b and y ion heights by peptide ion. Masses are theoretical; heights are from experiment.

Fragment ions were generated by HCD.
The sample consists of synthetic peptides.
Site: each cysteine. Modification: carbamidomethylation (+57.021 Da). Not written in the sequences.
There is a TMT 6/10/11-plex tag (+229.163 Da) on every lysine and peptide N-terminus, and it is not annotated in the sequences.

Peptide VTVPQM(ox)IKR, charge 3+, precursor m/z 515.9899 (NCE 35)
    529.355 : 100 = b3
    175.119 : 45 = y1
    430.286 : 35 = b2
    329.239 : 27 = b1
    609.366 : 10 = y8^2
    323.234 : 9 = y3^2
    509.307 : 9 = y6^2
    754.466 : 8 = b5
    266.692 : 6 = y2^2
    686.425 : 5 = b8^2
    460.781 : 3 = y5^2
    558.842 : 3 = y7^2
    1017.608 : 3 = y6
    532.377 : 2 = y2
    396.752 : 1 = y4^2
    626.407 : 1 = b4
    645.461 : 1 = y3

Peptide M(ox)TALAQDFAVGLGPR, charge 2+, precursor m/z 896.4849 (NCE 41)
    816.473 : 100 = y8
    1314.716 : 48 = y13
    598.367 : 47 = y6
    1130.595 : 37 = y11
    669.404 : 34 = y7
    175.119 : 28 = y1
    1059.558 : 22 = y10
    1415.764 : 18 = y14
    1243.679 : 15 = y12
    329.193 : 14 = y3
    499.299 : 14 = y5
    931.500 : 14 = y9
    272.172 : 10 = y2
    662.374 : 10 = b4
    377.206 : 8 = b1
    442.277 : 7 = y4
    549.290 : 7 = b3
    976.497 : 7 = b7
    733.412 : 6 = b5
    478.253 : 4 = b2
    335.206 : 3 = y7^2
    565.801 : 2 = y11^2
    861.470 : 1 = b6

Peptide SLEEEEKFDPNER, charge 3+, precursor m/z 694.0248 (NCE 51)
    515.257 : 100 = y4
    175.119 : 60 = y1
    317.202 : 37 = b1
    559.329 : 27 = b3
    430.286 : 18 = b2
    688.371 : 16 = b4
    304.162 : 10 = y2
    817.414 : 10 = b5
    418.204 : 5 = y3
    946.457 : 5 = b6